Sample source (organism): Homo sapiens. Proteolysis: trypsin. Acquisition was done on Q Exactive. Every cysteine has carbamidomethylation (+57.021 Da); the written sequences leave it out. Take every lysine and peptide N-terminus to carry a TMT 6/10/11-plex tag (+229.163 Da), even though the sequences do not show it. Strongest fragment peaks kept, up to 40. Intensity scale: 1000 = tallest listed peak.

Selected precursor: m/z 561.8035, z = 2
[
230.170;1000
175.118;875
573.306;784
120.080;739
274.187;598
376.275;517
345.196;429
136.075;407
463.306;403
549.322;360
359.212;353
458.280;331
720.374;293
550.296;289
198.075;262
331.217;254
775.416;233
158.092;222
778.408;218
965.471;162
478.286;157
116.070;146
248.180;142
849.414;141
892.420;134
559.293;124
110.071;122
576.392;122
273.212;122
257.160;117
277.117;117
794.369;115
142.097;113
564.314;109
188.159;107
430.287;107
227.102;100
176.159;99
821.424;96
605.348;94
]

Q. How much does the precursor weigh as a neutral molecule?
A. That works out to 1121.592 Da: (m/z − 1.00728) × 2.

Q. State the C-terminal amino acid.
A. Arginine (R)

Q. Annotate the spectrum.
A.
175.118 y1 +R
274.187 y2 +V
550.296 y4 +FE
778.408 y6 +LN[+0.9840]
345.196 b1 +D
458.280 b2 +L
573.306 b3 +N[+0.9840]
720.374 b4 +F
849.414 b5 +E
158.092 y1-NH3
257.160 y2-NH3
430.287 a2
821.424 a5
277.117 int FE
120.080 imm F
230.170 intact tag

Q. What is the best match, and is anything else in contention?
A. DLN[+0.9840]FEVR [0.99]

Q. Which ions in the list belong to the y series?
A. y1, y2, y4 and y6.